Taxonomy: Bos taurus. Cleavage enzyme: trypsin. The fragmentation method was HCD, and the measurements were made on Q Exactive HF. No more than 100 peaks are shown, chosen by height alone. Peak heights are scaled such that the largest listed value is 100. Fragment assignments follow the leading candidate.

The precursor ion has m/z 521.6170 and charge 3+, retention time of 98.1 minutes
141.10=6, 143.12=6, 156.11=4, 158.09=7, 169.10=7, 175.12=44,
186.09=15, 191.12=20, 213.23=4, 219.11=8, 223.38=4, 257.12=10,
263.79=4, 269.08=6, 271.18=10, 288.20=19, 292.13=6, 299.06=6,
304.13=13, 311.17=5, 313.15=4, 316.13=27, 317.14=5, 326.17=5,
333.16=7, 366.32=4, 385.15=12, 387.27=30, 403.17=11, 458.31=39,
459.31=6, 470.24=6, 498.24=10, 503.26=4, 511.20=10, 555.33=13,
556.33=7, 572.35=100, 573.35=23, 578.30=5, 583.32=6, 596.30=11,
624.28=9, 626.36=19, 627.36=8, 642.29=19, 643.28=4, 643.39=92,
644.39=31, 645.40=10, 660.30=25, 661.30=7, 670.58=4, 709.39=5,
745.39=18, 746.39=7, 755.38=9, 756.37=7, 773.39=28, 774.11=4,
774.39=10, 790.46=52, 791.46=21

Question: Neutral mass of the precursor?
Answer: 1561.829 Da, obtained as 3 × (m/z − 1.00728).

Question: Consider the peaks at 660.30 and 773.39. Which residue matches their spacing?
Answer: The distance between the peaks is 113.09, which fits the residue mass of leucine or isoleucine (L/I), 113.08.

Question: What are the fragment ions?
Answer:
m/z 141.10: a2
m/z 158.09: y1-NH3
m/z 169.10: b2
m/z 175.12: y1
m/z 186.09: internal-AN
m/z 191.12: internal-FA-CO
m/z 219.11: internal-FA
m/z 257.12: internal-ANA
m/z 271.18: y2-NH3
m/z 288.20: y2
m/z 316.13: b3
m/z 317.14: b3 M+1
m/z 333.16: internal-FAN
m/z 385.15: b4-H2O
m/z 387.27: y3
m/z 403.17: b4
m/z 458.31: y4
m/z 459.31: y4 M+1
m/z 498.24: b5-H2O
m/z 555.33: y5-NH3
m/z 556.33: y5-NH3 M+1
m/z 572.35: y5
m/z 573.35: y5 M+1
m/z 596.30: b7-CH4SO
m/z 626.36: y6-NH3
m/z 627.36: y6-NH3 M+1
m/z 642.29: b7-H2O
m/z 643.39: y6
m/z 644.39: y6 M+1
m/z 645.40: y6 M+2
m/z 660.30: b7
m/z 661.30: b7 M+1
m/z 709.39: b8-CH4SO
m/z 745.39: a8
m/z 746.39: a8 M+1
m/z 755.38: b8-H2O
m/z 756.37: b8-H2O M+1
m/z 773.39: b8
m/z 774.39: b8 M+1
m/z 790.46: y7
m/z 791.46: y7 M+1

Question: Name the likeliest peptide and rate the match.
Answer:
1) PAM[Oxidation]SLSGLFANAVLR: 90%
2) P[Oxidation]AMSLSGLFANAVLR: 10%
Localization is not certain.

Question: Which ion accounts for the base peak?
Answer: Assignment for m/z 572.35: y5, i.e. the last 5 residues (NAVLR), charge 1+.

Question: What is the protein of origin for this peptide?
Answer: Somatotropin (GH1, P01246), residues 29 to 43 (other genes whose proteins hold it: 4).

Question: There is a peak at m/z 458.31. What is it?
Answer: The signal at m/z 458.31 is annotated y4: the last 4 residues (AVLR), charge 1+.